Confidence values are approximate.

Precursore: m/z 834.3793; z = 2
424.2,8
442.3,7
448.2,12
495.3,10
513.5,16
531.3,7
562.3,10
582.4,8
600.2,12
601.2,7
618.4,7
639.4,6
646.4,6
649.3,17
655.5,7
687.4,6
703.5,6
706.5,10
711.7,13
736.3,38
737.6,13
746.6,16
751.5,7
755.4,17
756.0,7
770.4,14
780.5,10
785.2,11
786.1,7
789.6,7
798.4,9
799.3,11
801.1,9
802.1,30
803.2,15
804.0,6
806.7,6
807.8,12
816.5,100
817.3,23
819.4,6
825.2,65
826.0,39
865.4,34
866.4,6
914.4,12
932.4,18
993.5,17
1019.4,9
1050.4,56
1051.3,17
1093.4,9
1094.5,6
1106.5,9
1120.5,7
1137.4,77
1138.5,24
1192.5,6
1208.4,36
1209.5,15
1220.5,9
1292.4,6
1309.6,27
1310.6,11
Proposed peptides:
* ASSLTASGQESSNGTDR (prob. 99%)
PTMs: none
Molecular formula: C63H106N22O31
Calculated monoisotopic mass: 1666.7394 Da
Mass error: +2.8 ppm
Matched intensity: 60%
Bonds covered: 12 of 16
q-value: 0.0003
Precursor neutral mass: 1666.744 Da
Peptide ends: one end was not made by the enzyme
Order not shown by the fragments: A1-S2, G14-R17
Peaks accounted for: 424.2 [y8-H2O(2+)]; 442.3 [b5-H2O]; 448.2 [y4]; 531.3 [b6]; 562.3 [y5]; 600.2 [b7-H2O]; 618.4 [b7]; 649.3 [y6]; 655.5 [y13(2+)]; 711.7 [y14(2+)]; 736.3 [y7]; 755.4 [y15(2+)]; 785.2 [b9-H2O]; 786.1 [b9-H2O 13C]; 825.2 [precursor-H2O(2+)]; 865.4 [y8]; 866.4 [y8 13C]; 914.4 [b10-H2O]; 932.4 [b10]; 993.5 [y9]; 1019.4 [b11]; 1050.4 [y10]; 1051.3 [y10 13C]; 1106.5 [b12]; 1120.5 [y11-NH3]; 1137.4 [y11]; 1138.5 [y11 13C]; 1192.5 [a13]; 1208.4 [y12]; 1209.5 [y12 13C]; 1220.5 [b13]; 1292.4 [y13-NH3]; 1309.6 [y13]; 1310.6 [y13 13C]

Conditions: Sample conditions: run type: standard; material: synthetic tryptic peptide pool. Acquired on Orbitrap Fusion ETD with CID. Fragments were measured at unit resolution, so match them within 0.5 m/z. Sample: chemically synthesised peptides.